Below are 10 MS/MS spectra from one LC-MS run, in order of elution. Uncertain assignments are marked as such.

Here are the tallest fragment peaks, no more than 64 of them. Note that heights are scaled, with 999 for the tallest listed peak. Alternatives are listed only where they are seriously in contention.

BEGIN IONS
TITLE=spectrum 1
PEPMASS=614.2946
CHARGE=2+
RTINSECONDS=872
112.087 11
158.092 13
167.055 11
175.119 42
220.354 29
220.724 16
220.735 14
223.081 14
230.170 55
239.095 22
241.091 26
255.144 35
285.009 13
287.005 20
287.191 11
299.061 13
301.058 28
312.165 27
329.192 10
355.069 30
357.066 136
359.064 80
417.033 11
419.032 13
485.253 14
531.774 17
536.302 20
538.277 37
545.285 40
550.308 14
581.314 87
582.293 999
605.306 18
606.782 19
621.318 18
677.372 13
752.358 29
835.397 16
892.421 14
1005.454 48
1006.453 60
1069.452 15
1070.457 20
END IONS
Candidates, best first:
1) (+229.16)-GGGYGMM(+15.99)GPR: 0.85
Elemental formula: C48[13C]4H83N14[15N]O15S2
Theoretical neutral mass: 1226.5739 Da
Error: +0.6 ppm
Bonds covered: 5 of 9
Measured neutral mass: 1226.575 Da
Order not shown by the fragments: G2-G5, G8-P9
Marked peaks: 112.087 = imm R-NH3, 158.092 = y1-NH3, 175.119 = y1, 230.170 = intact tag, 255.144 = y2-NH3, 287.191 = b1, 312.165 = y3-NH3, 329.192 = y3, 582.293 = prec-CH4SO 2+, 621.318 = b5, 752.358 = b6, 835.397 = b7-CH4SO, 892.421 = b8-CH4SO

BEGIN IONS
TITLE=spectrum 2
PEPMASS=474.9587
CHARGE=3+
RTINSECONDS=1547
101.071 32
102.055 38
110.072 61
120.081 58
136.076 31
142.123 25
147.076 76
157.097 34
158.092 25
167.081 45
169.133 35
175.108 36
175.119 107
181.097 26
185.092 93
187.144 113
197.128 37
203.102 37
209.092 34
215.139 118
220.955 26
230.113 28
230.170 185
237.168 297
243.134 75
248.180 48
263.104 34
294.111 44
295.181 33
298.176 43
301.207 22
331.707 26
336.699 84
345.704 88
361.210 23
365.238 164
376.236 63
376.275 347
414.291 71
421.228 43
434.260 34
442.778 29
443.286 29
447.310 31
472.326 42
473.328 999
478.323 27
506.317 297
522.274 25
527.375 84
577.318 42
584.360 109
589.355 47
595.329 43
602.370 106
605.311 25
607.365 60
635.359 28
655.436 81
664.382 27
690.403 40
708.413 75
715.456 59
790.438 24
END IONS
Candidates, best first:
1) (+229.16)-LYTTLEPK(+229.16): 0.99
Elemental formula: C61[13C]8H113N11[15N]2O18
Theoretical neutral mass: 1421.8536 Da
Error: +0.5 ppm
Bonds covered: 6 of 7
Measured neutral mass: 1421.854 Da
Order not shown by the fragments: L1-Y2
Marked peaks: 102.055 = imm E, 136.076 = imm Y, 175.108 = TT-CO internal, 185.092 = TT-H2O internal, 187.144 = TL-CO internal, 197.128 = TL-H2O internal, 203.102 = TT internal, 215.139 = TL internal, 230.170 = intact tag, 237.168 = y2 2+, 243.134 = LE internal, 376.275 = y1, 473.328 = y2, 478.323 = a2, 506.317 = b2, 584.360 = y3-H2O, 589.355 = b3-H2O, 602.370 = y3, 607.365 = b3, 690.403 = b4-H2O, 708.413 = b4, 715.456 = y4

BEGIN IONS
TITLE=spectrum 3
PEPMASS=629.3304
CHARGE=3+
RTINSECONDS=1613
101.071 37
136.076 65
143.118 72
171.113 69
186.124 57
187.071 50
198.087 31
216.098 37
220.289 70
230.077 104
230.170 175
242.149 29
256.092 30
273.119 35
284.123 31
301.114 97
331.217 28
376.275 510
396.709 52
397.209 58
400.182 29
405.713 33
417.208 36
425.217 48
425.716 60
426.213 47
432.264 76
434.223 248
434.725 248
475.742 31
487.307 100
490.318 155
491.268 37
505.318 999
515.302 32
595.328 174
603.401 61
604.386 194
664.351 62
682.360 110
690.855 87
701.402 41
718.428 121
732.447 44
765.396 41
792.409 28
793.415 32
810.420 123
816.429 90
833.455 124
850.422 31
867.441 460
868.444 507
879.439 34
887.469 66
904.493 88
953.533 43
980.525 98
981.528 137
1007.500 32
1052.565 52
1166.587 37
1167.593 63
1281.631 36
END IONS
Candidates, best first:
1) (+229.16)-YSVGENAGM(+15.99)ELNK(+229.16): 0.90
Elemental formula: C75[13C]8H134N18[15N]2O27S
Theoretical neutral mass: 1884.9657 Da
Error: +1.9 ppm
Bonds covered: 7 of 12
Measured neutral mass: 1884.969 Da
Order not shown by the fragments: Y1-E5, A7-G8
Marked peaks: 136.076 = imm Y, 230.170 = intact tag, 376.275 = y1, 490.318 = y2, 603.401 = y3, 732.447 = y4, 765.396 = b5, 879.439 = b6, 1007.500 = b8

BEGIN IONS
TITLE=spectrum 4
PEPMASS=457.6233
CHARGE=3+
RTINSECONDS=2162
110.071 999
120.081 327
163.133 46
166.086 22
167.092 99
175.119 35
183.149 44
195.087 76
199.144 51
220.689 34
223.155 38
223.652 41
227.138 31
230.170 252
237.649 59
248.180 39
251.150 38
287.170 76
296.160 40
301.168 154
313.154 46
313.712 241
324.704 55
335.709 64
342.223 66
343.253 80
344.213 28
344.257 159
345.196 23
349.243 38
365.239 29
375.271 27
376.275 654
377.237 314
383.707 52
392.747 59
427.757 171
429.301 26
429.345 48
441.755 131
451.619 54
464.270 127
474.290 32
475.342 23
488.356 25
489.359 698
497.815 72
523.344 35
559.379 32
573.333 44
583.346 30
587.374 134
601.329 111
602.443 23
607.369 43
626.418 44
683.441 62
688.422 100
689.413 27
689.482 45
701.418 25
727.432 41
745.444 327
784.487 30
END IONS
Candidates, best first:
1) (+229.16)-FPLTGHLK(+229.16): 0.99
Elemental formula: C60[13C]8H109N13[15N]2O14
Theoretical neutral mass: 1369.8488 Da
Error: -0.5 ppm
Bonds covered: 7 of 7
Measured neutral mass: 1369.848 Da
Order not shown by the fragments: none
Marked peaks: 110.071 = imm H, 120.081 = imm F, 167.092 = GH-CO internal, 195.087 = GH internal, 223.155 = HL-CO internal, 230.170 = intact tag, 251.150 = HL internal, 313.712 = y3 2+, 342.223 = y4 2+, 349.243 = a1, 376.275 = y1, 377.237 = b1, 392.747 = y5 2+, 441.755 = b6 2+, 451.619 = prec-H2O 3+, 474.290 = b2, 489.359 = y2, 497.815 = y7 2+, 559.379 = a3, 587.374 = b3, 626.418 = y3, 683.441 = y4, 688.422 = b4, 727.432 = b5-H2O, 745.444 = b5, 784.487 = y5

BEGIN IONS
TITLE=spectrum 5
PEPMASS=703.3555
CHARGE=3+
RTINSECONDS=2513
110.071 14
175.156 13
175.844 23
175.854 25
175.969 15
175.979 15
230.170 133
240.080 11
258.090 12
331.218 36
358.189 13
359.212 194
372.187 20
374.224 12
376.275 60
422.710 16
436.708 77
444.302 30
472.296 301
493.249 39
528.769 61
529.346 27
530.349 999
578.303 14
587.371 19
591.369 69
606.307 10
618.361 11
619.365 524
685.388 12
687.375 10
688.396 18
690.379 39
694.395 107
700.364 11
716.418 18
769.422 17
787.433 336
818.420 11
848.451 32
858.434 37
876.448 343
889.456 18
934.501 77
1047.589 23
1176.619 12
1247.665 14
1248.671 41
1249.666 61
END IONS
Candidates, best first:
1) (+229.16)-FDNHELAVAM(+15.99)GASLMTR: 0.60
2) (+229.16)-FDNHELAVAMGASLM(+15.99)TR: 0.30
The peaks do not settle the modification site.
Measured neutral mass: 2107.045 Da
Marked peaks, taking the likeliest candidate: 110.071 = imm H, 230.170 = intact tag, 372.187 = b4 2+, 436.708 = b5 2+, 493.249 = b6 2+, 528.769 = b7 2+, 578.303 = b8 2+, 606.307 = b3, 818.420 = y8-CH4SO, 889.456 = y9-CH4SO

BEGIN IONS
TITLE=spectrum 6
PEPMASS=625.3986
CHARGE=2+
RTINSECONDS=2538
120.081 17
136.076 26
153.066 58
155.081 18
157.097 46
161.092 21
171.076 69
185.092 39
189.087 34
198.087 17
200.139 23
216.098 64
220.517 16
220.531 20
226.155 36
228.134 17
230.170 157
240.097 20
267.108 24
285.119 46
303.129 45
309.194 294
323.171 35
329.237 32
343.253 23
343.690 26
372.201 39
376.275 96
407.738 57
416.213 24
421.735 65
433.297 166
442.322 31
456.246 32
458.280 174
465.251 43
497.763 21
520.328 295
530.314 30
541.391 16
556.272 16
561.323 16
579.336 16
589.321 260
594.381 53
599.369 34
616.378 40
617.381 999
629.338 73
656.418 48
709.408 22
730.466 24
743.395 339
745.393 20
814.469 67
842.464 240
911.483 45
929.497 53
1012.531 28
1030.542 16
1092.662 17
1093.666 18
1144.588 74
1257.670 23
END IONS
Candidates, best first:
1) (+229.16)-VLVDFAK(+229.16): 0.90
Elemental formula: C54[13C]8H102N10[15N]2O14
Theoretical neutral mass: 1248.7848 Da
Error: -1.7 ppm
Bonds covered: 5 of 6
Measured neutral mass: 1248.783 Da
Order not shown by the fragments: F5-A6
Marked peaks: 120.081 = imm F, 230.170 = intact tag, 329.237 = b1, 376.275 = y1, 442.322 = b2, 541.391 = b3, 594.381 = y3, 656.418 = b4, 709.408 = y4
Looks chimeric with: (+229.16)-LDMPGVSTNLPSGK(+229.16), charge 3, m/z 625.35; its peaks: 433.297 = y2, 458.280 = b2, 520.328 = y3, 589.321 = b3, 617.381 = y4, 730.466 = y5, 743.395 = b5, 842.464 = b6, 929.497 = b7, 1030.542 = b8, 1144.588 = b9, 1257.670 = b10

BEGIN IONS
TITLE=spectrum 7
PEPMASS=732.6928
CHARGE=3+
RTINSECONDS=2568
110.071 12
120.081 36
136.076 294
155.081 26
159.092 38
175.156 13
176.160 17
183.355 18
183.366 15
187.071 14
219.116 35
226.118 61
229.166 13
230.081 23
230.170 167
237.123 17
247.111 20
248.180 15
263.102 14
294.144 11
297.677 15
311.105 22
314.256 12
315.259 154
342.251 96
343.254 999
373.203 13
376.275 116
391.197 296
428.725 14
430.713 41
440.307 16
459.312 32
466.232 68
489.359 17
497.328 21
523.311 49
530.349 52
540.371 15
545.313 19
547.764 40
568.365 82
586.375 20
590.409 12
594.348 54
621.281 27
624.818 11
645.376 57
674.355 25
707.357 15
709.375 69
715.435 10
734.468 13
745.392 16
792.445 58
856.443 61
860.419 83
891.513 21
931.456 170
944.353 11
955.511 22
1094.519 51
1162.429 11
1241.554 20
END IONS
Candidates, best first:
1) (+229.16)-LSDEADAYM(+15.99)VFDAM(+15.99)K(+229.16): 0.99
Elemental formula: C90[13C]8H152N18[15N]2O32S2
Theoretical neutral mass: 2195.0532 Da
Error: +1.5 ppm
Bonds covered: 13 of 14
Measured neutral mass: 2195.057 Da
Order not shown by the fragments: S2-D3
Marked peaks: 120.081 = imm F, 136.076 = imm Y, 187.071 = AD internal, 219.116 = M(+15.99)V-CO internal, 230.170 = intact tag, 247.111 = M(+15.99)V internal, 263.102 = FD internal, 297.677 = y3 2+, 311.105 = YM(+15.99) internal, 315.259 = a1, 343.254 = b1, 376.275 = y1, 428.725 = y5 2+, 459.312 = y2-CH4SO, 523.311 = y2, 530.349 = y3-CH4SO, 545.313 = b3, 594.348 = y3, 645.376 = y4-CH4SO, 674.355 = b4, 709.375 = y4, 745.392 = b5, 792.445 = y5-CH4SO, 856.443 = y5, 860.419 = b6, 891.513 = y6-CH4SO, 931.456 = b7, 955.511 = y6, 1094.519 = b8, 1241.554 = b9

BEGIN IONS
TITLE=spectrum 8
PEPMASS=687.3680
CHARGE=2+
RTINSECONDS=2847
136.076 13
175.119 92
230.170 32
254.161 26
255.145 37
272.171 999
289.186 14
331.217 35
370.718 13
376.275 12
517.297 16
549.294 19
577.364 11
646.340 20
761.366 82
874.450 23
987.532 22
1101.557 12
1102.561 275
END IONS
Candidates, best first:
1) (+229.16)-TWEDLLDPR: 0.99
Elemental formula: C59[13C]4H97N14[15N]O19
Theoretical neutral mass: 1372.7190 Da
Error: +1.8 ppm
Bonds covered: 8 of 8
Measured neutral mass: 1372.721 Da
Order not shown by the fragments: none
Marked peaks: 175.119 = y1, 230.170 = intact tag, 254.161 = y2-H2O, 255.145 = y2-NH3, 272.171 = y2, 331.217 = b1, 517.297 = b2, 646.340 = b3, 761.366 = b4, 874.450 = b5, 987.532 = b6, 1102.561 = b7

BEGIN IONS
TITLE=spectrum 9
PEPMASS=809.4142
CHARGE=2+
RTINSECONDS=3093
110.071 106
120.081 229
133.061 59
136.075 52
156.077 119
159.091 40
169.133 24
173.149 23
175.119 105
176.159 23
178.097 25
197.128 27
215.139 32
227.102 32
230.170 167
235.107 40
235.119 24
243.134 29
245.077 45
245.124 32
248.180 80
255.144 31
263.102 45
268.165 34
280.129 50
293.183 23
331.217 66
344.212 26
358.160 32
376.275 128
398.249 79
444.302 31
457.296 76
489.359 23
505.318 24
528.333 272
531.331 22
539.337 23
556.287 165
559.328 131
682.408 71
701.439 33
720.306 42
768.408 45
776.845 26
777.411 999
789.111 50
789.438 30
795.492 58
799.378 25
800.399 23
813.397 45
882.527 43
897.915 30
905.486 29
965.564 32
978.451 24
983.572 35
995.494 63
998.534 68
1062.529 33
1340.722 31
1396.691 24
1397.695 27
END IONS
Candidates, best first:
1) (+229.16)-TLDM(+15.99)IAGDFFSR: 0.99
Elemental formula: C69[13C]4H113N16[15N]O22S
Theoretical neutral mass: 1616.8071 Da
Error: +4.1 ppm
Bonds covered: 6 of 11
Measured neutral mass: 1616.814 Da
Order not shown by the fragments: M4-I5, A6-D8, F9-S11
Marked peaks: 120.081 = imm F, 175.119 = y1, 230.170 = intact tag, 245.124 = y2-NH3, 331.217 = b1, 444.302 = b2, 531.331 = a3, 556.287 = y4, 559.328 = b3, 777.411 = prec-CH4SO 2+, 799.378 = y7, 800.399 = prec-H2O 2+, 995.494 = y9-CH4SO, 998.534 = b8-CH4SO, 1062.529 = b8

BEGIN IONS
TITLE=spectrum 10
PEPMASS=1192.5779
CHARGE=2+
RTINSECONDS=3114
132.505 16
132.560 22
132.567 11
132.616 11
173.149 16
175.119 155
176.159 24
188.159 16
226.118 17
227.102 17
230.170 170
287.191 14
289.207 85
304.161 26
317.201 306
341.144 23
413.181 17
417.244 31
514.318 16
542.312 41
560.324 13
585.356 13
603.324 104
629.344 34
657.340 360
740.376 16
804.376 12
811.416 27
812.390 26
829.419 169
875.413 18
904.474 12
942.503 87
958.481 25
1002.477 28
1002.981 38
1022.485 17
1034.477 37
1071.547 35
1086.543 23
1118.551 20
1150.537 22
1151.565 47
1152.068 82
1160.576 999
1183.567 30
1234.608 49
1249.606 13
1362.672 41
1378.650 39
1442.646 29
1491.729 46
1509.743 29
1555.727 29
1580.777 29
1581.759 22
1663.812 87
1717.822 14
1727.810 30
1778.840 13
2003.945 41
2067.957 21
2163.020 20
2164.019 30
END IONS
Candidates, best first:
1) (+229.16)-SPQDM(+15.99)AFQYELPEWLER: 0.99
Elemental formula: C105[13C]4H159N24[15N]O33S
Theoretical neutral mass: 2383.1357 Da
Error: +2.3 ppm
Bonds covered: 14 of 16
Measured neutral mass: 2383.141 Da
Order not shown by the fragments: P2-Q3, P12-E13
Marked peaks: 175.119 = y1, 226.118 = PQ internal, 227.102 = PE internal, 230.170 = intact tag, 289.207 = a1, 304.161 = y2, 317.201 = b1, 341.144 = PQD internal, 413.181 = PEW internal, 417.244 = y3, 514.318 = a3, 542.312 = b3, 603.324 = y4, 629.344 = a4, 657.340 = b4, 740.376 = b5-CH4SO, 804.376 = b5, 811.416 = y6-H2O, 812.390 = y6-NH3, 829.419 = y6, 875.413 = b6, 942.503 = y7, 958.481 = b7-CH4SO, 1002.477 = y16-CH4SO 2+, 1002.981 = y16-CH4SO 2+ M+1, 1022.485 = b7, 1034.477 = y16 2+, 1071.547 = y8, 1086.543 = b8-CH4SO, 1150.537 = b8, 1160.576 = prec-CH4SO 2+, 1183.567 = prec-H2O 2+, 1234.608 = y9, 1249.606 = b9-CH4SO, 1362.672 = y10, 1378.650 = b10-CH4SO, 1442.646 = b10, 1491.729 = y11-H2O, 1509.743 = y11, 1555.727 = b11, 1580.777 = y12, 1663.812 = y13-CH4SO, 1717.822 = b13-CH4SO, 1727.810 = y13, 1778.840 = y14-CH4SO, 2003.945 = y16-CH4SO, 2067.957 = y16

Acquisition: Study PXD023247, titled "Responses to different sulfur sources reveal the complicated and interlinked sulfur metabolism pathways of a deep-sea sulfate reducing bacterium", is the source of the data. In terms of species, the sample is from Oceanidesulfovibrio marinus. Experimental condition: run type: fraction series; strain: CS1; material: cells. For digestion, trypsin was used. The mass spectrometer used was Q Exactive Plus, with HCD as the fragmentation method.